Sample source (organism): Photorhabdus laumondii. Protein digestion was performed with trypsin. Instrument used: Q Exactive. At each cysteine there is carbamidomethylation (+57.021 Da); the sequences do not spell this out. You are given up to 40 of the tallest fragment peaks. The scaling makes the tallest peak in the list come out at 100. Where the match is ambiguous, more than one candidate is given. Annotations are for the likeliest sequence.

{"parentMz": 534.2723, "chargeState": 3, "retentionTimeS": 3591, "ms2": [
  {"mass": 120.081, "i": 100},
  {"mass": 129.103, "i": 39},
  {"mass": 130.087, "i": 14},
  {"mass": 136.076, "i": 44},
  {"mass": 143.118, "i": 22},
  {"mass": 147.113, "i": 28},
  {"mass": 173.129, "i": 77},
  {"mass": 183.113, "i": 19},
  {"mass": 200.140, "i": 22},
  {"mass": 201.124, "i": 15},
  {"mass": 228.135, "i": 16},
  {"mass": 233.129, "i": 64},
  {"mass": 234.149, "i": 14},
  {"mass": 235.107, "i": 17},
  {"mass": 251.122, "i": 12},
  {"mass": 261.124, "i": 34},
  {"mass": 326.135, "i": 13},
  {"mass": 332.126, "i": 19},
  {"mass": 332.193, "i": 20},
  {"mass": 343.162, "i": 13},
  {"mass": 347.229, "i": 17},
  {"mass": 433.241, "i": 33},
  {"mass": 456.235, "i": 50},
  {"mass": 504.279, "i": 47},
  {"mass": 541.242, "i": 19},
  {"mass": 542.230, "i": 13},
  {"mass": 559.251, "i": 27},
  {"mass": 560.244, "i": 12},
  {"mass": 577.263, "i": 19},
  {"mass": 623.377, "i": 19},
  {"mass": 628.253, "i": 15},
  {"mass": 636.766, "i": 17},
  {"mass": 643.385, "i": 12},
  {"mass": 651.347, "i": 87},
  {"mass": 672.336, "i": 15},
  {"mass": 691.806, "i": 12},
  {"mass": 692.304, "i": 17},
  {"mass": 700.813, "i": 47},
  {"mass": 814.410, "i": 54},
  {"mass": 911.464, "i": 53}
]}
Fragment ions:
ion	m/z
imm F	120.081
y6	651.347
internal-SI-CO	173.129
internal-PY-CO	233.129
y7	814.410
y8	911.464
y8^2	456.235
y5	504.279
imm Y	136.076
y1-H2O	129.103
internal-PY	261.124
y4	433.241
y1	147.113
b5-H2O	559.251
a2	200.140
y3	332.193
b5	577.263
internal-SI-H2O	183.113
internal-FS	235.107
b2	228.135
b6-H2O	672.336
internal-SI	201.124
y1-NH3	130.087
b3	343.162
b3-NH3	326.135
b5-H2O isotope	560.244
Candidate: QVDFSIPYFATGQK (99%)
PTMs: none | Mass error: +1.1 ppm | Protein match: Transporter substrate-binding domain-containing protein (GPY51_18500, A0A6L9JT05) | Residues: 110-123 | Order taken from the database: Q1-V2, F4-S5, G12-Q13